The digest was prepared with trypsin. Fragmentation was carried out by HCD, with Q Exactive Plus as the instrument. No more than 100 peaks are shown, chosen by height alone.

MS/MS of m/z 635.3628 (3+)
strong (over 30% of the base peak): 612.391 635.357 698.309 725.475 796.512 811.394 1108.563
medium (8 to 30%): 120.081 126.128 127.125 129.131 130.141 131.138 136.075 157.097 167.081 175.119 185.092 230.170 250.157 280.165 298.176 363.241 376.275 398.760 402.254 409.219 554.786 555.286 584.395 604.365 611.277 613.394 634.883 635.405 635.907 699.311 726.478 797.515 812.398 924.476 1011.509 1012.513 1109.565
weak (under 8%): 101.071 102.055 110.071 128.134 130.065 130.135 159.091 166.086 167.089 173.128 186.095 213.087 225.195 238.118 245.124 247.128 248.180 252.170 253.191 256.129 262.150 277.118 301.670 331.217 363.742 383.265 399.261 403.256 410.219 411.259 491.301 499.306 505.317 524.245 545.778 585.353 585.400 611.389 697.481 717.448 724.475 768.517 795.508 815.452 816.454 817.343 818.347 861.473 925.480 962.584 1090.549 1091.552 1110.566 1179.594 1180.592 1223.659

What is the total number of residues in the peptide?
The peptide has 16 residues.

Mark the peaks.
175.119 y1 +R, 262.150 y2 +S, 409.219 y3 +F, 524.245 y4 +D, 611.277 y5 +S, 698.309 y6 +S, 811.394 y7 +L, 924.476 y8 +L, 1011.509 y9 +S, 1108.563 y10 +P, 554.786 y10++, 1179.594 y11 +A, 331.217 b1 +[TMT6plex]-T, 402.254 b2 +A, 499.306 b3 +P, 612.391 b4 +I, 725.475 b5 +L, 796.512 b6 +A, 245.124 y2-NH3, 1090.549 y10-H2O, 545.778 y10-H2O++, 962.584 b8-H2O, 584.395 a4, 697.481 a5, 768.517 a6, 635.357 precursor+++, 157.097 int PS-CO, 167.081 int PS-H2O, 185.092 int PS, 238.118 int APS-H2O, 256.129 int APS, 280.165 int PSL-H2O, 298.176 int PSL, 411.259 int PSLL, 120.081 Imm-F, 230.170 tag ion, 126.128 reporter, 127.125 reporter, 128.134 reporter, 129.131 reporter, 130.135 reporter, 130.141 reporter, 131.138 reporter, 186.095 int PS 13C, 403.256 b2 13C, 410.219 y3 13C, 555.286 y10++ 13C, 585.400 a4 13C, 613.394 b4 13C, 699.311 y6 13C, 726.478 b5 13C, 797.515 b6 13C, 812.398 y7 13C, 925.480 y8 13C, 1012.513 y9 13C, 1091.552 y10-H2O 13C, 1109.565 y10 13C, 1110.566 y10 13C2, 1180.592 y11 13C

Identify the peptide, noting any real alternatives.
[TMT6plex]-TAPILAPSLLSSDFSR
Match probability: 99%

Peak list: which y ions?
y1, y2, y3, y4, y5, y6, y7, y8, y9, y10 and y11.

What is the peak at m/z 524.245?
m/z 524.245 is assigned as y4, that is, the last 4 residues (DFSR), charge 1+.

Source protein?
Ribulose-phosphate 3-epimerase (rpe, A0ABX6NH85), residues 9 to 24.